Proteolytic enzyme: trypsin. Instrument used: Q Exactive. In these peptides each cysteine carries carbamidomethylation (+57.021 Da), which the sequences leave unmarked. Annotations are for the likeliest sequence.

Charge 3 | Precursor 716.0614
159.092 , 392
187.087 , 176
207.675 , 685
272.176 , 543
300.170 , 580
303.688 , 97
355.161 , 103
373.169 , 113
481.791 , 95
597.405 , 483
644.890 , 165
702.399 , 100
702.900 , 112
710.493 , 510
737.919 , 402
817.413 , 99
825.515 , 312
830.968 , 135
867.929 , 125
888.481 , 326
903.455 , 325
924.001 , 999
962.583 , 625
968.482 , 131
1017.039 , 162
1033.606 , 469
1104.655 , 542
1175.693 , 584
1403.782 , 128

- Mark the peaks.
  597.405: y5+
710.493: y6+ +I
825.515: y7+ +D
962.583: y8+ +H
481.791: y8++
1033.606: y9+ +A
1104.655: y10+ +A
1175.693: y11+ +A
644.890: y12++ +L
1403.782: y13+ +D
702.399: y13++
737.919: y14++ +A
830.968: y16++ +SV
888.481: y17++ +D
924.001: y18++ +A
1017.039: y19++ +W
300.170: b2+ +IW
272.176: a2+
373.169: internal ADSV
159.092: imm(W)
702.900: y13++ isotope

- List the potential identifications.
  IWADSVADLAAAHDIPVLLR
Conf.: 99%
Could also be: none close

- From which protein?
  Methionyl-tRNA formyltransferase (RAM_25660, A0A9R0NZR5), residues 42 to 61.